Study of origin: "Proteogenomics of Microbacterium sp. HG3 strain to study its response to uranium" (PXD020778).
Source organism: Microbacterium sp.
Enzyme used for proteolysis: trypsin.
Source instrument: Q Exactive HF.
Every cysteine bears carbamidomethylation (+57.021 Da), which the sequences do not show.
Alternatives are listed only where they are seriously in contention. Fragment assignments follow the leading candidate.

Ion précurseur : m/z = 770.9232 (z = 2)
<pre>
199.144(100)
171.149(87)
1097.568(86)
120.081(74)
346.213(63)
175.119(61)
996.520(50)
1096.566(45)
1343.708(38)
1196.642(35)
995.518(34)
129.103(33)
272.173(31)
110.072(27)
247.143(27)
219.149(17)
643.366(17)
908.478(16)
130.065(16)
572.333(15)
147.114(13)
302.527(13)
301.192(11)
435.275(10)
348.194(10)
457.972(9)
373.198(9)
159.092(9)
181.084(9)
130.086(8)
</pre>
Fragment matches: 175.12: y1+, 435.28: y3+, 572.33: y4+, 643.37: y5+, 908.48: y7+, 995.52: y8+, 1096.57: y9+, 199.14: b2+, 346.21: b3+, 171.15: a2+, 219.15: int(VF-CO), 247.14: int(VF), 348.19: int(FVT), 110.07: H immonium, 120.08: F immonium
Peptide: VVFVTSHQAHFIR
Estimated probability: 0.99
Competing matches: none
Modifications: none | Share of listed intensity explained: 62% | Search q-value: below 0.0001